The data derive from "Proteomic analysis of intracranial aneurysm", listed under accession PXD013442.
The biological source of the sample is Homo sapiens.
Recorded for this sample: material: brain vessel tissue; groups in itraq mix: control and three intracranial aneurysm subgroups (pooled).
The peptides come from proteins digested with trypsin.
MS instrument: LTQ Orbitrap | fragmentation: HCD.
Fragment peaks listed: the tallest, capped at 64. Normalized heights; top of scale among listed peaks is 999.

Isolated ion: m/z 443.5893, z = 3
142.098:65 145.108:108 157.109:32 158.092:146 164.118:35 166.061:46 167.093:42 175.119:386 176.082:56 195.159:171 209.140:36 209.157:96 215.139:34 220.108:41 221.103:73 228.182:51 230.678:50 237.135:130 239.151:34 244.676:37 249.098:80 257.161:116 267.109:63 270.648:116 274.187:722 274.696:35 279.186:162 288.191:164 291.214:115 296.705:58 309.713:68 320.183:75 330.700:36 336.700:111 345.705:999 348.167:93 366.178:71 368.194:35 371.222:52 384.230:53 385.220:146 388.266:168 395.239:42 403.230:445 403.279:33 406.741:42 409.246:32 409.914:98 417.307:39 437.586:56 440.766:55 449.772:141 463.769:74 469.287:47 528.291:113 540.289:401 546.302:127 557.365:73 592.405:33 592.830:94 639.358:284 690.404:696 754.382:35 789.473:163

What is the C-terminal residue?
R, arginine.

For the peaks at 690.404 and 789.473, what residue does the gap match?
The interval measures 99.069 and matches valine (V), residue mass 99.068.

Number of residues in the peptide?
9 amino acid residues.

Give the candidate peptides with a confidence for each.
[iTRAQ4plex]-K[iTRAQ4plex]ASDVHEVR [very high]

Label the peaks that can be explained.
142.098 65 ?
145.108 108 tag ion
157.109 32 y1-H2O
158.092 146 y1-NH3
164.118 35 ?
166.061 46 ?
167.093 42 ?
175.119 386 y1
176.082 56 ?
195.159 171 ?
209.140 36 int(VH-CO)
209.157 96 b1^2
215.139 34 ?
220.108 41 ?
221.103 73 ?
228.182 51 ?
230.678 50 ?
237.135 130 int(VH)
239.151 34 ?
244.676 37 b2^2
249.098 80 int(HE-H2O)
257.161 116 y2-NH3
267.109 63 int(HE)
270.648 116 y4^2
274.187 722 y2
274.696 35 ?
279.186 162 b3-H2O^2
288.191 164 b3^2
291.214 115 ?
296.705 58 ?
309.713 68 ?
320.183 75 y5^2
330.700 36 ?
336.700 111 b4-H2O^2
345.705 999 b4^2
348.167 93 int(VHE-H2O)
366.178 71 int(VHE)
368.194 35 ?
371.222 52 ?
384.230 53 ?
385.220 146 y3-H2O
388.266 168 ?
395.239 42 b5^2
403.230 445 y3
403.279 33 ?
406.741 42 ?
409.246 32 ?
409.914 98 ?
417.307 39 b1
437.586 56 precursor-H2O^3
440.766 55 ?
449.772 141 ?
463.769 74 b6^2
469.287 47 ?
528.291 113 b7^2
540.289 401 y4
546.302 127 ?
557.365 73 b3-H2O
592.405 33 ?
592.830 94 ?
639.358 284 y5
690.404 696 b4
754.382 35 y6
789.473 163 b5

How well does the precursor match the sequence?
The theoretical m/z is 443.5890, which gives an error of +0.7 ppm.

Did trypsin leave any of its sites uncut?
1, namely after K1.

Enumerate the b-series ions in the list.
b1, b2, b3, b4, b5, b6 and b7.

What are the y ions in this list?
y1, y2, y3, y4, y5 and y6.